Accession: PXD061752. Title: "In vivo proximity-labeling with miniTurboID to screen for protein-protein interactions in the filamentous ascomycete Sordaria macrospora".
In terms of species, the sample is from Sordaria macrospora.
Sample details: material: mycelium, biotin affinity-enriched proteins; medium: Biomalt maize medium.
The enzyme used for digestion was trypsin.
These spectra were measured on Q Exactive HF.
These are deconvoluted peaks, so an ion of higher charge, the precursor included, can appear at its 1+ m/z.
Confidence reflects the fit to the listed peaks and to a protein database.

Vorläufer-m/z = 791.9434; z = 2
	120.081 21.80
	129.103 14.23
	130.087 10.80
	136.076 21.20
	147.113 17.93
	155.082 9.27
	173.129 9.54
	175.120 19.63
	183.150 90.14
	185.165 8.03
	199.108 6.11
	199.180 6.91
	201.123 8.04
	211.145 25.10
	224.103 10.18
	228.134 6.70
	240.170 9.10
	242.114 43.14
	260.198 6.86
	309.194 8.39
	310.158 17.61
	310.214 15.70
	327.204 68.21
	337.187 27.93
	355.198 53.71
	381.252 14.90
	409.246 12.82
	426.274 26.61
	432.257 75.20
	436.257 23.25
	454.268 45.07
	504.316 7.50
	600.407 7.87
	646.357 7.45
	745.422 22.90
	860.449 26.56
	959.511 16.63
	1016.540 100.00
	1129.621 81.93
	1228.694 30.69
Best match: SGPIVIGVDVVDGSLR
How sure: 99%
Runners-up: none
Matched intensity: 81% | Cleavages seen: 10 of 15 | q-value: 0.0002 | Protein match: Eukaryotic translation initiation factor 5B (SMACR_01718, A0A8S9A5E6) | Position in protein: 978-993 | Organism: Sordaria macrospora | Order not fixed by the main ion series: S1-P3, V11-D12, G13-L15
Peak labels:
	120.081 21.80 [?]
	129.103 14.23 [?]
	130.087 10.80 [?]
	136.076 21.20 [?]
	147.113 17.93 [?]
	155.082 9.27 [internal GP]
	173.129 9.54 [internal SL-CO]
	175.120 19.63 [y1]
	183.150 90.14 [internal PI-CO]
	185.165 8.03 [?]
	199.108 6.11 [?]
	199.180 6.91 [?]
	201.123 8.04 [internal SL]
	211.145 25.10 [internal PI]
	224.103 10.18 [b3-H2O]
	228.134 6.70 [?]
	240.170 9.10 [?]
	242.114 43.14 [b3]
	260.198 6.86 [?]
	309.194 8.39 [?]
	310.158 17.61 [?]
	310.214 15.70 [internal PIV]
	327.204 68.21 [a4]
	337.187 27.93 [b4-H2O]
	355.198 53.71 [b4]
	381.252 14.90 [?]
	409.246 12.82 [?]
	426.274 26.61 [a5]
	432.257 75.20 [y4]
	436.257 23.25 [b5-H2O]
	454.268 45.07 [b5]
	504.316 7.50 [?]
	600.407 7.87 [?]
	646.357 7.45 [y6]
	745.422 22.90 [y7]
	860.449 26.56 [y8]
	959.511 16.63 [y9]
	1016.540 100.00 [y10]
	1129.621 81.93 [y11]
	1228.694 30.69 [y12]